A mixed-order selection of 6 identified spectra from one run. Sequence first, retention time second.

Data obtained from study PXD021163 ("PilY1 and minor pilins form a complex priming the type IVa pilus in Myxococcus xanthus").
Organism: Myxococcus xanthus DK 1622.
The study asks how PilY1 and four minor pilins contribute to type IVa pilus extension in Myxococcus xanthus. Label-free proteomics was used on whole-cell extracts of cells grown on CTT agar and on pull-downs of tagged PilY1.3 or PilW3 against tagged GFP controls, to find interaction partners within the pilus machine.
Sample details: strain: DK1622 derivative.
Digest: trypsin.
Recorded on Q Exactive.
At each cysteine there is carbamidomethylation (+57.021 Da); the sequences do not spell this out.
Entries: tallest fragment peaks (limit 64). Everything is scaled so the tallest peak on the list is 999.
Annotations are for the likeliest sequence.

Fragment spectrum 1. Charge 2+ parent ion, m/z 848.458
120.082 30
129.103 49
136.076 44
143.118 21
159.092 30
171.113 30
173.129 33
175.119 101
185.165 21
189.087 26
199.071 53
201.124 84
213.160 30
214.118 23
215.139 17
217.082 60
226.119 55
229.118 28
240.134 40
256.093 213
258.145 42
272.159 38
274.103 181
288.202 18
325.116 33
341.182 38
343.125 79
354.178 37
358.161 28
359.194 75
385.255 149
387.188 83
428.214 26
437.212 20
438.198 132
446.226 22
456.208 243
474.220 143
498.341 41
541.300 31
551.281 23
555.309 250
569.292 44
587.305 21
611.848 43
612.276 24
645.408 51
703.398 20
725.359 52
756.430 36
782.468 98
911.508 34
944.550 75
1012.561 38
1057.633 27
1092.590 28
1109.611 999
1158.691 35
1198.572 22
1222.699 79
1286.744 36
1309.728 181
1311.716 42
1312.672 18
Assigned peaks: y1 = 175.12, y2 = 288.20, y3 = 385.26, y4 = 498.34, y5 = 645.41, y6 = 782.47, y7 = 911.51, y8 = 1012.56, y9 = 1109.61, y9^2 = 555.31, y10 = 1222.70, y10^2 = 611.85, y11 = 1309.73, b2 = 217.08, b3 = 274.10, b4 = 387.19, b5 = 474.22, b6 = 587.31, b11 = 1198.57, y9-NH3 = 1092.59, y12-NH3^2 = 703.40, b2-H2O = 199.07, b3-H2O = 256.09, b5-H2O = 456.21, b6-H2O = 569.29, a2 = 189.09, a4 = 359.19, a5 = 446.23, internal GL-CO = 143.12, internal GL = 171.11, internal LS-CO = 173.13, internal LS = 201.12, internal GLS-H2O = 240.13, internal GLS = 258.15, internal TGL = 272.16, internal PTEHF = 612.28, internal PTEHFL = 725.36, imm(F) = 120.08
Hits:
#1 DTGLSIPTEHFLPIR | 99%
Elution time: 81.2 minutes

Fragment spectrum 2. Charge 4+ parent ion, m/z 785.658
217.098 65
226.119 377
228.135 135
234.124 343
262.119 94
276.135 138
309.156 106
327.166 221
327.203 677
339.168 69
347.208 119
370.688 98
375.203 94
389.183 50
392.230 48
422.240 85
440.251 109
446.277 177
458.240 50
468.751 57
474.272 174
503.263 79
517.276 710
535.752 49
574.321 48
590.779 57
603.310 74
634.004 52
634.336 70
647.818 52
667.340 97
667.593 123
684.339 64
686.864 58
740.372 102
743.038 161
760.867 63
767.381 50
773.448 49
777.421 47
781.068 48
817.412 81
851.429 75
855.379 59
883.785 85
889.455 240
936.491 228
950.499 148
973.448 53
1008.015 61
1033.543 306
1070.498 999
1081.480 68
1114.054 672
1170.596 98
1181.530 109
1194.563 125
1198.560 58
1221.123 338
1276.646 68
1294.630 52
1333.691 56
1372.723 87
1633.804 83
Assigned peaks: y5 = 603.31, y6 = 740.37, y6^2 = 370.69, y8 = 936.49, y8^2 = 468.75, y9 = 1033.54, y9^2 = 517.28, y12 = 1372.72, y12^2 = 686.86, y16^2 = 950.50, y16^3 = 634.00, y17^2 = 1008.02, y19^2 = 1114.05, y19^3 = 743.04, y20^2 = 1170.60, y21^2 = 1221.12, b3 = 327.20, b4 = 474.27, b23^3 = 889.46, y22-NH3^2 = 1276.65, a4 = 446.28, internal PQ = 226.12, internal NF-CO = 234.12, internal NF = 262.12, internal PQT-H2O = 309.16, internal PQT = 327.17, internal PQTL = 440.25, internal VNFP = 458.24, y16^3 13C = 634.34
Hits:
#1 LVNFPQTLPDDERLEPELPPVHEAVER | 98%
Elution time: 77.2 minutes

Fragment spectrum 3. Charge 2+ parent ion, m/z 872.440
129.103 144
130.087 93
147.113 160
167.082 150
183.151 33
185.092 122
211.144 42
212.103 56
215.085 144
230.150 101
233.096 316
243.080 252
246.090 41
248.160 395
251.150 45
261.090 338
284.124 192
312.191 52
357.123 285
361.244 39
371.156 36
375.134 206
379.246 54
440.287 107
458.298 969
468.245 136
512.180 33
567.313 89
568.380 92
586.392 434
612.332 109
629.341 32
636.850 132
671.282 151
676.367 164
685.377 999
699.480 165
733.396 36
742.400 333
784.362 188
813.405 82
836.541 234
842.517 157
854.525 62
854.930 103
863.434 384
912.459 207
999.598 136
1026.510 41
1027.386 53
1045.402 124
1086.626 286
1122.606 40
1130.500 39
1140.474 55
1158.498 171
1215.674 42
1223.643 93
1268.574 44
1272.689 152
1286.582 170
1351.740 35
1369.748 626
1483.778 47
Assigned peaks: y1 = 147.11, y2 = 248.16, y3 = 361.24, y4 = 458.30, y5 = 586.39, y6 = 699.48, y7 = 836.54, y8 = 999.60, y9 = 1086.63, y10 = 1215.67, y11 = 1272.69, y11^2 = 636.85, y12 = 1369.75, y12^2 = 685.38, y13 = 1483.78, y13^2 = 742.40, b2 = 261.09, b3 = 375.13, b9 = 1045.40, b10 = 1158.50, b11 = 1286.58, y1-H2O = 129.10, y1-NH3 = 130.09, y2-H2O = 230.15, y4-H2O = 440.29, y5-H2O = 568.38, y12-H2O = 1351.74, y12-H2O^2 = 676.37, y13-H2O^2 = 733.40, b2-H2O = 243.08, b3-H2O = 357.12, b5-NH3 = 512.18, b9-H2O = 1027.39, b10-H2O = 1140.47, b11-H2O = 1268.57, a2 = 233.10, a10 = 1130.50, prec-H2O^2 = 863.43, internal PL-CO = 183.15, internal PL = 211.14, internal NP = 212.10, internal MN = 246.09, internal HI = 251.15, internal PGE = 284.12, internal PLT = 312.19, internal PGES = 371.16, internal HIK = 379.25, internal PGESYH = 671.28
Hits:
#1 EMNPGESYHIKPLTK | 99%
Elution time: 34.4 minutes

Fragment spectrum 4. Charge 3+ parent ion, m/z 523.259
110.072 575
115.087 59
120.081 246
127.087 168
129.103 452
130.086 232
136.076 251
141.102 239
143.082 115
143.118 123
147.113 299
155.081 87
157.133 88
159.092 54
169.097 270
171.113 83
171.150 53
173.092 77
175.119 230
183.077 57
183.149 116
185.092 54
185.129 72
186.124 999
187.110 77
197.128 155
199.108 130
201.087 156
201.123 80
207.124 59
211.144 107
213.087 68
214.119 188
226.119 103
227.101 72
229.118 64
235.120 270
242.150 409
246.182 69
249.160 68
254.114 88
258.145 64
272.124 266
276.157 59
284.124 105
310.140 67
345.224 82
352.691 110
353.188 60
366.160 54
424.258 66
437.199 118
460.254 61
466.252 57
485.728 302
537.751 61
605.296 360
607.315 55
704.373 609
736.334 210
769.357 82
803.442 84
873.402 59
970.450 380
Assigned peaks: y1 = 147.11, y2 = 276.16, y5 = 605.30, y6 = 736.33, y7 = 873.40, y7^2 = 437.20, y8 = 970.45, y8^2 = 485.73, b2 = 214.12, y1-H2O = 129.10, y1-NH3 = 130.09, y2-H2O = 258.15, a2 = 186.12, internal EAA-H2O = 254.11, internal EAA = 272.12, internal PHM = 366.16, imm(H) = 110.07
Hits:
#1 NVEAALPHMPTMEK | 99%
Elution time: 53.6 minutes

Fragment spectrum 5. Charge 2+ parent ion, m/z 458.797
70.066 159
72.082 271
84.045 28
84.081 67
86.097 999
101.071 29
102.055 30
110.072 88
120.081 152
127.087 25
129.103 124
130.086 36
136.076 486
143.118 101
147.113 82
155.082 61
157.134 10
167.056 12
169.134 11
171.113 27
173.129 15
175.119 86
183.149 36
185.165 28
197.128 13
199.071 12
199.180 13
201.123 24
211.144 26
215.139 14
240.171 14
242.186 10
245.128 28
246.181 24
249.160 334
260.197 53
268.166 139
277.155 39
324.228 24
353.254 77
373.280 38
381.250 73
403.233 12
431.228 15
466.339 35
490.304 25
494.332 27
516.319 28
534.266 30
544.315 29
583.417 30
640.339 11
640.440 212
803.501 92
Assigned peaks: y1 = 147.11, y2 = 260.20, y3 = 373.28, y5 = 583.42, y6 = 640.44, y7 = 803.50, b2 = 277.16, b4 = 431.23, b5 = 544.32, y1-H2O = 129.10, y1-NH3 = 130.09, y2-H2O = 242.19, a2 = 249.16, a4 = 403.23, a5 = 516.32, internal GP-CO = 127.09, internal GP = 155.08, internal PL-CO = 183.15, internal PL = 211.14, internal GPL = 268.17, internal PLI = 324.23, internal GPLI = 381.25, imm(P) = 70.07, imm(K-NH3) = 84.08, imm(L/I) = 86.10, imm(Y) = 136.08
Hits:
#1 LYGPLILK | 99%
Elution time: 63.7 minutes

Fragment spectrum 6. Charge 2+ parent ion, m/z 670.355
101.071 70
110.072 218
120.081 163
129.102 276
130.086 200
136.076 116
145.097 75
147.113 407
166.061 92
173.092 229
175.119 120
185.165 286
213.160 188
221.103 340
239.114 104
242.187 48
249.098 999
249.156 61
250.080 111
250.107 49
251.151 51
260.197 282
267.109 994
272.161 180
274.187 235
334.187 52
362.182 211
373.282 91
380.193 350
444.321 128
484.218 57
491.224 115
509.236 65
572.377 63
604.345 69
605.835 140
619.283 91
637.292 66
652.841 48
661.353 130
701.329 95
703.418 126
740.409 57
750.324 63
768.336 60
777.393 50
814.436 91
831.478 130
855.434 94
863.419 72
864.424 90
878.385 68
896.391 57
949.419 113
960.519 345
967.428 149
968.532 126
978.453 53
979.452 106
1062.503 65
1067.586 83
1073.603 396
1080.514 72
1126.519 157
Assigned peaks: y1 = 147.11, y2 = 260.20, y3 = 373.28, y4 = 444.32, y5 = 572.38, y6 = 703.42, y7 = 831.48, y8 = 960.52, y9 = 1073.60, y10^2 = 605.84, b2 = 267.11, b3 = 380.19, b4 = 509.24, b5 = 637.29, b6 = 768.34, b7 = 896.39, b8 = 967.43, b8^2 = 484.22, b9 = 1080.51, y1-H2O = 129.10, y1-NH3 = 130.09, y2-H2O = 242.19, b2-H2O = 249.10, b3-H2O = 362.18, b4-H2O = 491.22, b5-H2O = 619.28, b6-H2O = 750.32, b7-H2O = 878.39, b8-H2O = 949.42, b9-H2O = 1062.50, a2 = 239.11, prec-H2O^2 = 661.35, internal HL = 251.15, imm(Q) = 101.07, imm(H) = 110.07
Hits:
#1 EHLEQMQALLK | 99%
Elution time: 49.1 minutes